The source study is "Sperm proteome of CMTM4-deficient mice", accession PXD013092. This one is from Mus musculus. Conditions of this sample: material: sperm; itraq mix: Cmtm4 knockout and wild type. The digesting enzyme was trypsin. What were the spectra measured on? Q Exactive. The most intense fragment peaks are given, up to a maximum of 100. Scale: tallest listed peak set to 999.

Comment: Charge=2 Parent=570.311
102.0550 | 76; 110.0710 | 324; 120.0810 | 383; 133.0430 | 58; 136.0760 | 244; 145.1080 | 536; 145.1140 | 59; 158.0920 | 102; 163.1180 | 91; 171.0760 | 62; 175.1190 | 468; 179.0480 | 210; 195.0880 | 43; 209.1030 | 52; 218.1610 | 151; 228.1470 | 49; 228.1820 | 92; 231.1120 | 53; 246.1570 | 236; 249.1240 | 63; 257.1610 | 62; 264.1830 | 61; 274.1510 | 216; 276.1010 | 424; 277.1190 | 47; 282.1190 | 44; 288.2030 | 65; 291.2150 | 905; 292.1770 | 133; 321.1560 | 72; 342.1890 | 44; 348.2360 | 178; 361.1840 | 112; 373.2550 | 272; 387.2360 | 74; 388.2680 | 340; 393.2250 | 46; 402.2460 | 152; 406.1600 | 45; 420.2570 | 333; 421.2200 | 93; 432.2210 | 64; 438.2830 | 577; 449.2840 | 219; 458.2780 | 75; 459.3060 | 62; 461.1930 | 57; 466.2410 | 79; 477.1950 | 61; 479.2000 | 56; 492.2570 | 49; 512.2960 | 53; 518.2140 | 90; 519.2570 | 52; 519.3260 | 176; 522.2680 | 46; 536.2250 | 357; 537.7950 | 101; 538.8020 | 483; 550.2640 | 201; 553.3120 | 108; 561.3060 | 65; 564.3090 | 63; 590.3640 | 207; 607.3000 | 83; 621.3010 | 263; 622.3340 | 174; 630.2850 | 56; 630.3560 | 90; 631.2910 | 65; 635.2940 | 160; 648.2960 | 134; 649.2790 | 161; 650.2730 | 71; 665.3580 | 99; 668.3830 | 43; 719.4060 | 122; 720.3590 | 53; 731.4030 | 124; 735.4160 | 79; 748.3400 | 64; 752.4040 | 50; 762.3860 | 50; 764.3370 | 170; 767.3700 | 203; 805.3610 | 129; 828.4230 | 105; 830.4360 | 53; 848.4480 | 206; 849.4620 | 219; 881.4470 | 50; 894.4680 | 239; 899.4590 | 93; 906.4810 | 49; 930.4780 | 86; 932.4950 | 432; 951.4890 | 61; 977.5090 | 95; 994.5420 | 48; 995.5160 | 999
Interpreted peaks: imm. E at 102.0550; imm. F at 120.0810; cleaved tag at 145.1080; a1 at 264.1830; y1 at 291.2150; b1 at 292.1770; a2 at 393.2250; y2-18 at 402.2460; y2 at 420.2570; b2 at 421.2200; y3 at 519.3260; a3 at 522.2680; b3 at 550.2640; precursor-18^2+ at 561.3060; y4 at 590.3640; b4 at 621.3010; y5 at 719.4060; y6-18 at 830.4360; y6 at 848.4480
Interpretation: [iTRAQ4plex]-FEEAVEK[iTRAQ4plex] - very high, 99%
Formula: C46[13C]6H82N10[15N]2O16
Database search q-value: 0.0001
Species: Mus musculus